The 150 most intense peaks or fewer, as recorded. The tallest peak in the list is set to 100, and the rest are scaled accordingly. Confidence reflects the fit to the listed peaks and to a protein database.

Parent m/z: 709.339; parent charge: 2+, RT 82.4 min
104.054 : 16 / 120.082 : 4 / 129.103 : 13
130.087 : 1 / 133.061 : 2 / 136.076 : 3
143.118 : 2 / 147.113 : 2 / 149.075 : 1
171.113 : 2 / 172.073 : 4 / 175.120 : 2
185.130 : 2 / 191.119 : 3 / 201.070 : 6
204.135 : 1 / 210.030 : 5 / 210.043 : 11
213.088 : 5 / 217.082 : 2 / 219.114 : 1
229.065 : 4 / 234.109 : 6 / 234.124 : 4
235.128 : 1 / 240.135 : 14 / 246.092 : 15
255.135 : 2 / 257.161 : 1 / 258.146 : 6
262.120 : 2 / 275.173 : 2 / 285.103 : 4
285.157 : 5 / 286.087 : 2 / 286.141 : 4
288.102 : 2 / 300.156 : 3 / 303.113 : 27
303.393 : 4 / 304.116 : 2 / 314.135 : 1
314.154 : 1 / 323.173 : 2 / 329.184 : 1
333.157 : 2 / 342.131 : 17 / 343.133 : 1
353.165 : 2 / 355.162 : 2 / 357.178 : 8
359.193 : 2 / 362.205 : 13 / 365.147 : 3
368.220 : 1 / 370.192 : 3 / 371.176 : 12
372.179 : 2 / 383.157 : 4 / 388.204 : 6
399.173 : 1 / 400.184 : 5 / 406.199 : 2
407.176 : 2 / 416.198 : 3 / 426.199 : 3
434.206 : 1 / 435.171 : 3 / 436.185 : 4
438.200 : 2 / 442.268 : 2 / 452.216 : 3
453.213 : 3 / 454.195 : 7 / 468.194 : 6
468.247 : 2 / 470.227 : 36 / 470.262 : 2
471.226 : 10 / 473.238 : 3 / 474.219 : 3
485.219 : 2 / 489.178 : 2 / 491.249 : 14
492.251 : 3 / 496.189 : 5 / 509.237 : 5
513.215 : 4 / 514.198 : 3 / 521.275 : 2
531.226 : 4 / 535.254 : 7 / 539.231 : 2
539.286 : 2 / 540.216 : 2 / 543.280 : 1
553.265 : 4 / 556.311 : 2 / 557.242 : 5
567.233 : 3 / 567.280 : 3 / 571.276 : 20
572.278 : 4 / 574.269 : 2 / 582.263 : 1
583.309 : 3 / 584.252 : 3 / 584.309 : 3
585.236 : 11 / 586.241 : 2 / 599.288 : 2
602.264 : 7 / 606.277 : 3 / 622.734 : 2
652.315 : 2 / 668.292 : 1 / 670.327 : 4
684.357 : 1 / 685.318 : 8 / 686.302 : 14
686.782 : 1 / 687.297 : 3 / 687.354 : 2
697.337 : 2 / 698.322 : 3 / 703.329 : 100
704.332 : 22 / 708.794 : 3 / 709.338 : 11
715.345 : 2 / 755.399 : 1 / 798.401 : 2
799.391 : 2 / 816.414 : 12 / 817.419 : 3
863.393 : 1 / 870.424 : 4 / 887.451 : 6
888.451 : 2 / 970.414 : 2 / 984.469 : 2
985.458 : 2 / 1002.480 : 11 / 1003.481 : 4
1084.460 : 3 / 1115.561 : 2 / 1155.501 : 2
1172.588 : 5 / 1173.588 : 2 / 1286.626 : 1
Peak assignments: 133.061 (y1 +N), 234.109 (y2 +T), 362.205 (y3 +K), 491.249 (y4 +E), 606.277 (y5 +D), 703.329 (y6 +P), 816.414 (y7 +I), 887.451 (y8 +A), 1002.480 (y9 +D), 1115.561 (y10 +L), 1172.588 (y11 +G), 1286.626 (y12 +N), 246.092 (b2 +MN), 303.113 (b3 +G), 416.198 (b4 +L), 531.226 (b5 +D), 602.264 (b6 +A), 715.345 (b7 +I), 217.082 (y2-17), 473.238 (y4-18), 474.219 (y4-17), 685.318 (y6-18), 686.302 (y6-17), 798.401 (y7-18), 799.391 (y7-17), 870.424 (y8-17), 984.469 (y9-18), 985.458 (y9-17), 229.065 (b2-17), 285.103 (b3-18), 286.087 (b3-17), 399.173 (b4-17), 513.215 (b5-18), 514.198 (b5-17), 584.252 (b6-18), 585.236 (b6-17), 697.337 (b7-18), 698.322 (b7-17), 388.204 (a4), 574.269 (a6), 687.354 (a7), 709.338 (parent^2+), 143.118 (GL-28 internal), 171.113 (GL internal), 172.073 (NG internal), 185.130 (AI internal), 213.088 (PD internal), 240.135 (EK-18 internal), 258.146 (EK internal), 285.157 (NGL internal), 286.141 (GLD internal), 300.156 (LDA internal), 342.131 (PDE internal), 357.178 (GLDA internal), 359.193 (EKT internal), 400.184 (NGLD internal), 470.227 (PDEK internal), 571.276 (PDEKT internal), 104.054 (immonium M), 304.116 (b3 M+1), 343.133 (PDE internal M+1), 492.251 (y4 M+1), 572.278 (PDEKT internal M+1), 586.241 (b6-17 M+1), 704.332 (y6 M+1), 817.419 (y7 M+1), 888.451 (y8 M+1), 1003.481 (y9 M+1), 1173.588 (y11 M+1)
Hits:
#1 MNGLDAIPDEKTN 99%
Modified residues: none; Calculated monoisotopic mass: 1416.6555 Da; Share of listed intensity explained: 68%; Backbone bonds with an ion: 12 of 12; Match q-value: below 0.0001

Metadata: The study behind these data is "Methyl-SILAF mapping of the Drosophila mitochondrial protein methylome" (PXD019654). Derived from Drosophila melanogaster. The digesting enzyme was trypsin. Peptides were fragmented with HCD.